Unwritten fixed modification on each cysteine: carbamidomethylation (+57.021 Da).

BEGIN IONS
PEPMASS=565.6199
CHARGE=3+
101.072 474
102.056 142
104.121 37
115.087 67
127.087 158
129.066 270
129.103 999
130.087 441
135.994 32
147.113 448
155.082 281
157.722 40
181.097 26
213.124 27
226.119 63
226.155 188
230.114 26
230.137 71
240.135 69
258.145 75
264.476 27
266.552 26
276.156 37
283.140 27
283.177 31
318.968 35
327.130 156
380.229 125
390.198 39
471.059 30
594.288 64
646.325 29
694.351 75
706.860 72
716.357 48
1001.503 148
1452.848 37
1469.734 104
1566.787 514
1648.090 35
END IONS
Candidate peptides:
1) GAPGPKGEERPTQNEK [0.99]
Molecular formula: C70H115N23O26
Precursor mass error: -0.3 ppm
Backbone bonds with an ion: 9 of 15
Taxon: Mus musculus
Neutral mass: 1693.838 Da
Cleavage: one end was not made by the enzyme
Order taken from the database: G1-A2, P5-K6, G7-E8, E9-R10, P11-Q13
Interpreted peaks:
129.10	y1-H2O
1566.79	y14
101.07	a2
147.11	y1
130.09	y1-NH3
155.08	internal-PG
129.07	b2
226.16	internal-PK
127.09	internal-PG-CO
1001.50	y8
102.06	E immonium
380.23	internal-PGPK
1469.73	y13
258.15	y2-H2O
694.35	b8
706.86	y12^2
594.29	y10^2
226.12	b3
716.36	y6
390.20	y3
276.16	y2
283.18	internal-GPK
283.14	b4
230.11	internal-TQ

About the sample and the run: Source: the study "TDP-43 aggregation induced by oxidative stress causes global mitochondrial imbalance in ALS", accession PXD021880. Biological source: Mus musculus. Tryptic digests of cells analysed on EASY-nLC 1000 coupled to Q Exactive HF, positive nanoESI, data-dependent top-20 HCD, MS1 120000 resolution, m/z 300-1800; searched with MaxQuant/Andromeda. Peptides were generated by digestion with trypsin. Note that the instrument was Q Exactive HF. Fragments with a clear isotope pattern were recalculated as singly charged ions.